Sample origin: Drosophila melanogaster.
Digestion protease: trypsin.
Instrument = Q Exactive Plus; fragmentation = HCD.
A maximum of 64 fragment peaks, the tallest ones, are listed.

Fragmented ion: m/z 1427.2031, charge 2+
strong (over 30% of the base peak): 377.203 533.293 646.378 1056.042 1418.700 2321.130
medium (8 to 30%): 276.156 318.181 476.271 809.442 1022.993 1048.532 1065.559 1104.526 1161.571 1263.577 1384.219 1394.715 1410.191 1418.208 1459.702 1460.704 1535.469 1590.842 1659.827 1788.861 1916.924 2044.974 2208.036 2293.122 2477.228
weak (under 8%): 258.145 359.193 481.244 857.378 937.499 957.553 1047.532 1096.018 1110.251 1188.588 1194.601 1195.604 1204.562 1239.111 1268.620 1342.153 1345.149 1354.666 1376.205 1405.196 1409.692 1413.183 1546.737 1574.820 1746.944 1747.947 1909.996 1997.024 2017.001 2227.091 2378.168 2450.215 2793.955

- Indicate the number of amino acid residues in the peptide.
  The peptide has 24 residues.

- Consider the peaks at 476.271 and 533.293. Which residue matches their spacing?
  Observed 57.022, residue mass 57.021, matched to glycine (G).

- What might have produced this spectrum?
  * GLFYFDNSYRPVSLEQQYIGVTEK (prob. 99%)

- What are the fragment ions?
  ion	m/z
y2	276.156
y3	377.203
y4	476.271
y5	533.293
y6	646.378
y7	809.442
y8	937.499
y9	1065.559
y10	1194.601
y12	1394.715
y14	1590.842
y15	1746.944
y16	1909.996
y17	1997.024
y18++	1056.042
y21++	1268.620
y22++	1342.153
b3	318.181
b4	481.244
b7	857.378
b10	1263.577
b12	1459.702
b13	1546.737
b14	1659.827
b15	1788.861
b16	1916.924
b17	2044.974
b17++	1022.993
b18	2208.036
b18++	1104.526
b19	2321.130
b20	2378.168
b21	2477.228
b21++	1239.111
y2-H2O	258.145
y3-H2O	359.193
y9-NH3	1048.532
b18-NH3++	1096.018
b23-H2O++	1345.149
a19	2293.122
prec-H2O++	1418.208
prec-NH3++	1418.700
y10 iso1	1195.604
b12 iso1	1460.704
y15 iso1	1747.947

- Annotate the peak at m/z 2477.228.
  At m/z 2477.228: b21, corresponding to the first 21 residues (GLFYFDNSYRPVSLEQQYIGV), charge 1+.

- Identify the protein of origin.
  U5 small nuclear ribonucleoprotein 200 kDa helicase (Brr2, Q9VUV9), residues 672 to 695.

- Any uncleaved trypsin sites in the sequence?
  It has none.